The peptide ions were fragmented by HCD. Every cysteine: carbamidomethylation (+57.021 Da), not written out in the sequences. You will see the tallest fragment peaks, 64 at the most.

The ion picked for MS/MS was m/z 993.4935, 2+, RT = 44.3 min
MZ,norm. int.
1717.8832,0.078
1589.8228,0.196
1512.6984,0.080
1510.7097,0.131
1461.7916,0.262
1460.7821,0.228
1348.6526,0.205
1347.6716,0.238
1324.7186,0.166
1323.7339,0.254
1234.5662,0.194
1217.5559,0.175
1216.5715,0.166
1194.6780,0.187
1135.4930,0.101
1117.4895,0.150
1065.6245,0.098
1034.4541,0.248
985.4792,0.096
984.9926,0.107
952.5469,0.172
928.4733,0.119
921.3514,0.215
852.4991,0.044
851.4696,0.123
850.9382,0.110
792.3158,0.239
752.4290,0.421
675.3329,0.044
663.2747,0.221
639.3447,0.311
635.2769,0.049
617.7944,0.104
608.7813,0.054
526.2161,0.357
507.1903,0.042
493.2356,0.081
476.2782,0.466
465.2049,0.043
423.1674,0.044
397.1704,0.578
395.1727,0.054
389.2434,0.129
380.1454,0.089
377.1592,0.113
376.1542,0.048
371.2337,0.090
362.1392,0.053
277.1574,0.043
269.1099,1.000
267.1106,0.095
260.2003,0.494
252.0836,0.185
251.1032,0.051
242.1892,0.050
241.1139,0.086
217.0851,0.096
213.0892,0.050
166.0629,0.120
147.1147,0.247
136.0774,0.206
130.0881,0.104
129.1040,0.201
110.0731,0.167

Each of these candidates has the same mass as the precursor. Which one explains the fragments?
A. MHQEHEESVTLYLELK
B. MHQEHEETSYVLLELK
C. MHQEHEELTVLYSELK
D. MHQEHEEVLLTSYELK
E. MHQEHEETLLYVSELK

The peptide is MHQEHEELTVLYSELK (C). Per candidate, the matched b and y ions number 14 for A, 14 for B, 21 for C, 15 for D and 17 for E.

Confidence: 0.99
What each peak is:
ion	m/z
immonium H	110.07
y1-H2O	129.10
y1-NH3	130.09
immonium Y	136.08
y1	147.11
internal SE	217.09
a2	241.11
y2-H2O	242.19
internal YS	251.10
y2	260.20
internal EH	267.11
b2	269.11
internal LY	277.16
y3-H2O	371.23
internal HQE-H2O	377.16
b3-NH3	380.15
y3	389.24
internal HQE	395.17
b3	397.17
y4	476.28
internal LYSE	493.24
b4	526.22
b10-H2O^2	608.78
a5	635.28
y5	639.34
b5	663.27
y6	752.43
b6	792.32
y14-NH3^2	850.94
y8	952.55
parent-NH3^2	984.99
b8	1034.45
y9	1065.62
b9-H2O	1117.49
b9	1135.49
y10	1194.68
b10	1234.57
y12	1460.78
y12+i	1461.79
b12	1510.71
y13	1589.82
y14	1717.88